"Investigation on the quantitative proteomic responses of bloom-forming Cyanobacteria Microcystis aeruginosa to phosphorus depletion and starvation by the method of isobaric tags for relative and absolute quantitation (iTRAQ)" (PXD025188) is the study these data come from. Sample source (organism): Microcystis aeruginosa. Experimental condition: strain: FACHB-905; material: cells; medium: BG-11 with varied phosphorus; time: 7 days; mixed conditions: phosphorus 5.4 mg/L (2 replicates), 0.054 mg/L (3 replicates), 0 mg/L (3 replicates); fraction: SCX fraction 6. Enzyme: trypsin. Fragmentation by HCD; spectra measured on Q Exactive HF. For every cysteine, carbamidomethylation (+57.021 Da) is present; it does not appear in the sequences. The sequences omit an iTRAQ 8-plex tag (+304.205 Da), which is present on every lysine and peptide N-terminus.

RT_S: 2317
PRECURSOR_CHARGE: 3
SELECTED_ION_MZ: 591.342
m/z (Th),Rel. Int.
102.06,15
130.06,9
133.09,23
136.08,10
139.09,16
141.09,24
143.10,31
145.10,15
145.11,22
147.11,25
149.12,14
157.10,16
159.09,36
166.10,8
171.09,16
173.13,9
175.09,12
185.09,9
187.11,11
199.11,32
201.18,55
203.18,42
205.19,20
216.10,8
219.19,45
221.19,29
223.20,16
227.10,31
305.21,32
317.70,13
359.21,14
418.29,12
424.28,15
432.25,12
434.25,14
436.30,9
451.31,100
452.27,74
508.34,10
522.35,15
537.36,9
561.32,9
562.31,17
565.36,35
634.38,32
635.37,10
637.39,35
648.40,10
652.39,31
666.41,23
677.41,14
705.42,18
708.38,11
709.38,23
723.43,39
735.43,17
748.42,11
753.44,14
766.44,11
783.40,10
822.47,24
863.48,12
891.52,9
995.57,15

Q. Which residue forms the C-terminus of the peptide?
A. K, lysine.

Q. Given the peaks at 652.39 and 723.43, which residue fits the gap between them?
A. Gap 71.04: alanine (A), residue mass 71.04.

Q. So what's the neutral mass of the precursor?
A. Result 1771.004 Da; calc: (m/z − 1.00728) × 3.

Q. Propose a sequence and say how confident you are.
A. FLSAVSPEWK
Conf.: almost certain

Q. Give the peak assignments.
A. 102.06 = E immonium, 159.09 = W immonium, 305.21 = cleaved tag, 424.28 = a1, 432.25 = y4(2+), 451.31 = y1, 452.27 = b1, 537.36 = a2, 565.36 = b2, 634.38 = b3-H2O, 637.39 = y2, 652.39 = b3, 705.42 = b4-H2O, 723.43 = b4, 748.42 = y3-H2O, 766.44 = y3, 863.48 = y4, 891.52 = b6-H2O

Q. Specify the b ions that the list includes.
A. b1, b2, b3 and b4.

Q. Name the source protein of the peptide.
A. Phosphate-binding protein (pstS, B0JWI0), residues 197 to 206.

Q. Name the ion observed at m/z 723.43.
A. The signal at m/z 723.43 corresponds to b4, namely the first 4 residues (FLSA), charge 1+.